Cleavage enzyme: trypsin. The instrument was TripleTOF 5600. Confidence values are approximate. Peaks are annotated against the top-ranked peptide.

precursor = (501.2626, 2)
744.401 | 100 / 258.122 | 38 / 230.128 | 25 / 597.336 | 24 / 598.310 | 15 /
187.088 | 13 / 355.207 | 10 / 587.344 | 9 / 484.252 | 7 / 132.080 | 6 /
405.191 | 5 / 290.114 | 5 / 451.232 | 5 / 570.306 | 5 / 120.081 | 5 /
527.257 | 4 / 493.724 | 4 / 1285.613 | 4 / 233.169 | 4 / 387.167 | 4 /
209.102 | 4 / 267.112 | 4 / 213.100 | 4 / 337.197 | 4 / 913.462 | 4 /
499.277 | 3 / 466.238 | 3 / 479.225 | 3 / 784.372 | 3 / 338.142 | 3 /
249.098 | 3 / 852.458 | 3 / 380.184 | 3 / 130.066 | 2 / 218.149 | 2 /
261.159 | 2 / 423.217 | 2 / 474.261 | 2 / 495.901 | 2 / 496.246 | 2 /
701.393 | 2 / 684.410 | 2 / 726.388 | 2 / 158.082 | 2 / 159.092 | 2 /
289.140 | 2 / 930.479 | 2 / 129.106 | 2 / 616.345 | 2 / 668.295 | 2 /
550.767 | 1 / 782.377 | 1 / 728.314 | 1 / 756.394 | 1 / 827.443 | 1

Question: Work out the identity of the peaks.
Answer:
218.149 → y(2) +AK
355.207 → y(3) +H
484.252 → y(4) +E
597.336 → y(5) +L
744.401 → y(6) +F
930.479 → y(7) +W
258.122 → b(2) +AW
405.191 → b(3) +F
784.372 → b(6) +LEH
337.197 → y(3)-18
466.238 → y(4)-18
726.388 → y(6)-18
230.128 → a(2)
209.102 → internal HA
261.159 → internal FL
338.142 → internal EHA
527.257 → internal FLEH
120.081 → Imm-F
159.092 → Imm-W

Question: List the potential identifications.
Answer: AWFLEHAK
Assignment confidence: 99%
Other candidates: none

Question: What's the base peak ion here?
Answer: The signal at m/z 744.401 is annotated y(6): the last 6 residues (FLEHAK), charge 1+.

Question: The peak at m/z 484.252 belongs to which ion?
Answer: Ion: y(4). m/z: 484.252. Corresponds to the last 4 residues (EHAK), charge 1+.

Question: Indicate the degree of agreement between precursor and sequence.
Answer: Against the calculated m/z of 501.2638, the error is -2.4 ppm.